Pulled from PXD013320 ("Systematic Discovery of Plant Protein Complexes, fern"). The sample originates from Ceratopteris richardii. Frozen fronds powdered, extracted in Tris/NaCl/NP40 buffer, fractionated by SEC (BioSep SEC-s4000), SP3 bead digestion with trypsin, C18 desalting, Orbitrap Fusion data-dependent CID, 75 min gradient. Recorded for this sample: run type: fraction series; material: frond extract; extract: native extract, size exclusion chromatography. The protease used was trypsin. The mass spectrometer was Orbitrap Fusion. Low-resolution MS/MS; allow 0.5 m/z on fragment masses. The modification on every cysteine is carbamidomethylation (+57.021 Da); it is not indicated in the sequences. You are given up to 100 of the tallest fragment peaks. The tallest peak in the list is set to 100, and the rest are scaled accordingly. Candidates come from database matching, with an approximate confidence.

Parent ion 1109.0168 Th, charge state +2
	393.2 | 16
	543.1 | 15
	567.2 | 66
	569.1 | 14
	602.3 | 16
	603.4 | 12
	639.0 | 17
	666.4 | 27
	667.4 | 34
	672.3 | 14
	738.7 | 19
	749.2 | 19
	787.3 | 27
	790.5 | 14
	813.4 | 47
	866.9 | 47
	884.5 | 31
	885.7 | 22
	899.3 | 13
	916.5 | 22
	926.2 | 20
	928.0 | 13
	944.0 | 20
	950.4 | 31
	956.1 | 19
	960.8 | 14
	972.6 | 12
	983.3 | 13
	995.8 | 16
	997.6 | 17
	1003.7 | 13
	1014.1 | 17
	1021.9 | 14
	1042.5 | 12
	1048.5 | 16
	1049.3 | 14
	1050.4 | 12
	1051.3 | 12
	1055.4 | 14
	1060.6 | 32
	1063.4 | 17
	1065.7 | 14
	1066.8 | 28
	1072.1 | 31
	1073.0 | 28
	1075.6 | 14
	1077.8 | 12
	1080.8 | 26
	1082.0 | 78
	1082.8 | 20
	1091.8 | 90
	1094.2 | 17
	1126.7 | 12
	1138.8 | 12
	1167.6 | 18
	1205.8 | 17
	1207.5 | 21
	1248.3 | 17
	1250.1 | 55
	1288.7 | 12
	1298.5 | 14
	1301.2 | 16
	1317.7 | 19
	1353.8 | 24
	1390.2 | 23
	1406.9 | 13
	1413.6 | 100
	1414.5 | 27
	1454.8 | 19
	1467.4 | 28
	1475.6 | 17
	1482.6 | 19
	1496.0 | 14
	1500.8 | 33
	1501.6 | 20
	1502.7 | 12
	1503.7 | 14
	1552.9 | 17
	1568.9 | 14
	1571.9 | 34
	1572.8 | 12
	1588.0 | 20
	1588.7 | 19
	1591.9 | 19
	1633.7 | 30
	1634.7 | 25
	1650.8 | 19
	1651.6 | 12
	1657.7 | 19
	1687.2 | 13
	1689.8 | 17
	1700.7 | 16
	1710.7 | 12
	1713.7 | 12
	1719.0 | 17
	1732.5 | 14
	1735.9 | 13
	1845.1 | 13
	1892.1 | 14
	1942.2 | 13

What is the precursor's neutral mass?
2216.019 Da, i.e. (m/z − 1.00728) × 2.

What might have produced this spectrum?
{"AVEEGGSSFNNLQAFVSWM(+15.99)K": "98%"}

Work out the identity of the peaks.
y(4) 567.2
a(7) 602.3
y(5) 666.4
y(6) 813.4
y(15)^2+ 866.9
y(7) 884.5
y(11) 1353.8
y(12) 1500.8
y(12) iso1 1501.6
b(16) 1650.8
b(16) iso1 1651.6

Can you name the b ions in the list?
b16.

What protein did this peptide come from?
Glycosyltransferase (KP509_25G075000, A0A8T2RUH3), residues 443 to 462 (shared; other genes: 1).

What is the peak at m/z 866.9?
That's y(15)^2+ at m/z 866.9, in other words the last 15 residues (GSSFNNLQAFVSWMK), charge 2+.

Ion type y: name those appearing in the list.
y4, y5, y6, y7, y11, y12 and y15.